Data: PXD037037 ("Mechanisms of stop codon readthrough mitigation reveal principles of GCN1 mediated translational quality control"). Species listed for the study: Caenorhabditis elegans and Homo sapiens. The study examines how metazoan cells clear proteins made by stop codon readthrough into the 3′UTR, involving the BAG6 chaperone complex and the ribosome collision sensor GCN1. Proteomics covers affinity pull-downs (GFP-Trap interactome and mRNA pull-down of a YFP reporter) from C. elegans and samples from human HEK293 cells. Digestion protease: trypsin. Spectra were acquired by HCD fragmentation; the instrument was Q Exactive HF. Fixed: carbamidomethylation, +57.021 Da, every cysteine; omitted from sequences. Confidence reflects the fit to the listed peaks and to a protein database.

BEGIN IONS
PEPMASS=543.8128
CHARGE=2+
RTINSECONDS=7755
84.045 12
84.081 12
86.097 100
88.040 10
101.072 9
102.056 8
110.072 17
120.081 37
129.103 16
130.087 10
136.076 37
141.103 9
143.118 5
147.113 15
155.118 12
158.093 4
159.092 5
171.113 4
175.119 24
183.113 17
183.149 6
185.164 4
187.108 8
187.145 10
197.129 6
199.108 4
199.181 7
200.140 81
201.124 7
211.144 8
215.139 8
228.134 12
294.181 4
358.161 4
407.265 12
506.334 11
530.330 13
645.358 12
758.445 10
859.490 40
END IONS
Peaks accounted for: 84.05 is imm E-H2O | 86.10 is imm L/I | 88.04 is imm D | 102.06 is imm E | 158.09 is y1-NH3 | 175.12 is y1 | 187.15 is internal IT-CO | 197.13 is internal IT-H2O | 200.14 is a2 | 215.14 is internal IT | 228.13 is b2 | 358.16 is internal LDE | 530.33 is y4 | 645.36 is y5 | 758.45 is y6 | 859.49 is y7
Top candidate: NITLDELIR (prob. 0.99)
Modified residues: none; Calculated monoisotopic mass: 1085.6081 Da; Backbone bonds with an ion: 5 of 8; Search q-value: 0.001; Measured neutral mass: 1085.611 Da